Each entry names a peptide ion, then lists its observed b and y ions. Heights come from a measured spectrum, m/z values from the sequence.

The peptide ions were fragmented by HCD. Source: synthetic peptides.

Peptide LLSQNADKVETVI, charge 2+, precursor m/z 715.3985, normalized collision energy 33
132.102 37 y1
227.175 100 b2
231.170 51 y2
314.207 20 b3
332.218 4 y3
442.266 8 b4
485.272 8 b9^2
549.793 16 b10^2
556.309 14 b5
600.317 12 b11^2
627.346 20 b6
688.424 10 y6
742.373 20 b7
803.451 10 y7
870.468 20 b8
874.488 6 y8
969.536 31 b9
988.531 18 y9
1098.579 33 b10
1199.627 33 b11
1203.622 27 y11
1298.695 6 b12

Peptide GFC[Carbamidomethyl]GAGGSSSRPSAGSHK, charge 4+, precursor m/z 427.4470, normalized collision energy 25
147.113 6 y1
205.097 21 b2
214.616 1 y4^2
284.172 3 y2
338.509 10 y10^3
342.177 2 y7^2
365.128 13 b3
367.520 13 y11^3
386.527 2 y12^3
405.534 2 y13^3
420.228 2 y8^2
422.149 6 b4
428.225 7 y4
429.213 3 y14^3
448.220 2 y15^3
463.744 39 y9^2
493.186 8 b5
499.262 4 y5
501.564 53 y16^3
507.260 100 y10^2
550.208 9 b6
550.776 50 y11^2
579.286 28 y12^2
586.294 2 y6
607.229 5 b7
607.797 99 y13^2
643.316 21 y14^2
671.827 14 y15^2
683.347 4 y7

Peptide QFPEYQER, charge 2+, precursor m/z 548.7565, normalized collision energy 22
175.119 1 y1
276.134 23 b2
304.162 3 y2
411.193 100 y6^2
432.220 6 y3
484.727 3 y7^2
595.283 10 y4
724.326 6 y5
821.379 80 y6

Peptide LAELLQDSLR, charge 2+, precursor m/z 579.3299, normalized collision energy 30
175.119 9 y1
185.128 71 b2
288.203 4 y2
309.664 2 y5^2
314.171 80 b3
366.206 8 y6^2
375.235 18 y3
422.748 2 y7^2
427.255 29 b4
487.269 3 y8^2
490.262 35 y4
522.788 2 y9^2
540.339 6 b5
618.321 89 y5
731.405 100 y6
844.489 63 y7
973.531 63 y8
1044.568 29 y9

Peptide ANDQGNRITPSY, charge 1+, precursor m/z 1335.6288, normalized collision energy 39
182.081 7 y1
186.087 65 b2
269.113 37 y2
301.114 100 b3
366.166 84 y3
429.173 30 b4
467.214 28 y4
486.194 24 b5
600.237 16 b6
736.399 11 y6
756.338 75 b7
850.442 5 y7
869.422 6 b8
907.463 11 y8
970.470 7 b9
1035.522 86 y9
1067.523 2 b10
1150.549 5 y10
1154.555 7 b11

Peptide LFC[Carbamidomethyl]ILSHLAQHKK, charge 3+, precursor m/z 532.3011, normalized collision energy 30
147.113 6 y1
261.160 17 b2
275.208 4 y2
412.267 4 y3
421.190 7 b3
431.256 4 y7^2
474.772 7 y8^2
531.314 15 y9^2
534.274 2 b4
540.325 3 y4
587.856 19 y10^2
667.872 100 y11^2
724.446 5 y6
734.391 2 b6
741.406 38 y12^2
861.505 4 y7
871.449 1 b7
948.537 7 y8
1061.621 4 y9

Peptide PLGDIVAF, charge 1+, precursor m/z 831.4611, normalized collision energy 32
211.144 12 b2
237.123 1 y2
268.166 10 b3
383.193 100 b4
496.277 41 b5
595.345 17 b6
666.382 6 b7

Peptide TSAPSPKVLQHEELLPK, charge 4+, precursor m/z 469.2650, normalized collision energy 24
147.113 2 y1
189.087 15 b2
244.166 8 y2
425.895 2 b12^3
433.243 3 y7^2
477.617 2 y12^3
506.628 5 y13^3
538.979 55 y14^3
544.298 2 b15^3
553.814 2 y9^2
562.658 100 y15^3
591.668 69 y16^3
599.376 2 y5
603.348 3 y10^2
715.922 7 y12^2
728.419 3 y6
759.438 7 y13^2
807.964 11 y14^2
865.478 1 y7

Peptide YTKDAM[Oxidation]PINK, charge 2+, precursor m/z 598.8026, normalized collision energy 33
147.113 24 y1
261.156 67 y2
265.118 26 b2
363.660 6 b6^2
374.240 5 y3
393.213 4 b3
466.747 66 y8^2
471.293 96 y4
508.240 15 b4
517.271 53 y9^2
579.277 14 b5
618.328 12 y5
689.365 29 y6
726.313 47 b6
804.392 100 y7
932.487 60 y8
936.450 10 b8
1033.535 13 y9
1050.492 4 b9

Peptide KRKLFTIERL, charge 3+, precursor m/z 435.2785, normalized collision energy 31
132.102 6 y1
207.153 4 b3^2
209.126 2 y3^2
263.695 12 b4^2
265.668 3 y4^2
285.203 7 b2
288.203 12 y2
316.192 2 y5^2
337.229 32 b5^2
387.753 14 b6^2
413.298 13 b3
417.246 89 y3
444.295 5 b7^2
508.816 2 b8^2
526.382 15 b4
530.330 88 y4
588.367 9 y9^2
631.377 100 y5
673.451 10 b5
774.498 4 b6
778.446 26 y6
891.530 2 y7